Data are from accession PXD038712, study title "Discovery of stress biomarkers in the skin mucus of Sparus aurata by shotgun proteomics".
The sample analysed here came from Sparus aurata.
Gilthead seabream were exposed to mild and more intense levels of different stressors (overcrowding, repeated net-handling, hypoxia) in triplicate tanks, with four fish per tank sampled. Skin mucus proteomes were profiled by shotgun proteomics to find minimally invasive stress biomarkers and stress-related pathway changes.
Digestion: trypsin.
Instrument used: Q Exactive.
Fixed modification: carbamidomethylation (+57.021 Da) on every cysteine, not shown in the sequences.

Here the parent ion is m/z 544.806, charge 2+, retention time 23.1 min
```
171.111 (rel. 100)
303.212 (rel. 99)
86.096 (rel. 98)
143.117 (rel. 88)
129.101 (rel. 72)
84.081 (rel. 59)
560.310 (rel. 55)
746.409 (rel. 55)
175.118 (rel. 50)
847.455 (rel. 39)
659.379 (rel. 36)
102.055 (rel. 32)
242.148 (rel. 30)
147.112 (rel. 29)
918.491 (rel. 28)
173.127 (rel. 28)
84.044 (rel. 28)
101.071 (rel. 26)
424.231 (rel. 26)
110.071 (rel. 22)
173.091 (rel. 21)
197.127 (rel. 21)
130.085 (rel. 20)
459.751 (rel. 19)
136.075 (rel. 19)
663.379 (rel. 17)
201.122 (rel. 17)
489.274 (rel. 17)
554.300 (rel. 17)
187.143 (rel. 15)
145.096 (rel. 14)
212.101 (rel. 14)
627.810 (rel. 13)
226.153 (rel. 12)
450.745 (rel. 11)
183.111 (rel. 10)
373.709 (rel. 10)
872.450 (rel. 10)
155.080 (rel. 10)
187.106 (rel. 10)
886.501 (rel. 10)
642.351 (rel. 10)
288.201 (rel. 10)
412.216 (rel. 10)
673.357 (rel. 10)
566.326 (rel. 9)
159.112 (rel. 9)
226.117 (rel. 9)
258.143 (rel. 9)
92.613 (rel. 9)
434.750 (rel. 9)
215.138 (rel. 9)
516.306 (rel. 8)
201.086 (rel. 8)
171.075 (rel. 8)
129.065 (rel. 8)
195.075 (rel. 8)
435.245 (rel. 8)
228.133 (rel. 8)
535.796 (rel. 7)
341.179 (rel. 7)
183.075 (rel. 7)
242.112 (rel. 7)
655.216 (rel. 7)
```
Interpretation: GLATSVAADKR (firm)
Calculated monoisotopic mass: 1087.5986 Da; Intensity explained: 61%; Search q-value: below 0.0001; Organism: Sparus aurata; Order not fixed by the main ion series: G1-L2, A8-D9
Assigned peaks: immonium K-NH3 = 84.081 | immonium L/I = 86.096 | a2 = 143.117 | internal-AT-CO = 145.096 | internal-AT-H2O = 155.080 | internal-SV-CO = 159.112 | b2 = 171.111 | internal-AT = 173.091 | y1 = 175.118 | internal-SV = 187.106 | b3 = 242.148 | internal-SVA = 258.143 | y2 = 303.212 | y7^2+ = 373.709 | b5-H2O = 412.216 | y8^2+ = 424.231 | y9-H2O^2+ = 450.745 | y9^2+ = 459.751 | y4 = 489.274 | precursor-H2O^2+ = 535.796 | y5 = 560.310 | y6-NH3 = 642.351 | y6 = 659.379 | y7 = 746.409 | y8 = 847.455 | y9 = 918.491